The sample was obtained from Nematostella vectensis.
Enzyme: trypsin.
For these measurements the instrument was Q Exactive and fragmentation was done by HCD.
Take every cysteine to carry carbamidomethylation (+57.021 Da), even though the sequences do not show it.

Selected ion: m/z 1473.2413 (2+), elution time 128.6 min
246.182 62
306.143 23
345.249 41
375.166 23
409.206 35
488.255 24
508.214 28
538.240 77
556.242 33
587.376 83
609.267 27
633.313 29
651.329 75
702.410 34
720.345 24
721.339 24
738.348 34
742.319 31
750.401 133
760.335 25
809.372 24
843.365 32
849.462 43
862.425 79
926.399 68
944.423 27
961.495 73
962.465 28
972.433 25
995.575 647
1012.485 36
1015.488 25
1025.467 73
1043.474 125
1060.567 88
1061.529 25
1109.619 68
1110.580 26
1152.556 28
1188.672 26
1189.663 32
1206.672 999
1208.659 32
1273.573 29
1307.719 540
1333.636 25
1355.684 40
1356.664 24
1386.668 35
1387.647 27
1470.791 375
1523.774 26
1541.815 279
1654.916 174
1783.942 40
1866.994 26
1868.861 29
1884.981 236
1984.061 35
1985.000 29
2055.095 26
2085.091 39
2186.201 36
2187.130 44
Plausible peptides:
- AYASYGFTTVTELAYTPNPPVDEIVVK (99%)
Mods: none | Chemical formula: C137H205N29O43 | Intensity explained: 76% | Cleavages seen: 18 of 26 | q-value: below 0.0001 | Neutral mass: 2944.468 Da | Order not fixed by the main ion series: A1-A3, S4-Y5, G6-F7, P19-V21, E23-I24, V26-K27
Assignments:
m/z 1206.672: y11
m/z 995.575: y9
m/z 1307.719: y12
m/z 1470.791: y13
m/z 1541.815: y14
m/z 1884.981: y17
m/z 1654.916: y15
m/z 1043.474: b10-H2O
m/z 587.376: y5
m/z 538.240: b5-H2O
m/z 1109.619: y10
m/z 246.182: y2
m/z 345.249: y3
m/z 1783.942: y16
m/z 2085.091: y19
m/z 2186.201: y20
m/z 409.206: internal-PPVD
m/z 1984.061: y18
m/z 1386.668: b13-H2O
m/z 702.410: y6
m/z 556.242: b5
m/z 1189.663: y11-NH3
m/z 843.365: b8-H2O
m/z 742.319: b7-H2O
m/z 1273.573: b12-H2O
m/z 944.423: b9-H2O
m/z 1866.994: y17-H2O
m/z 1188.672: y11-H2O
m/z 760.335: b7
m/z 375.166: b4-H2O
m/z 306.143: b3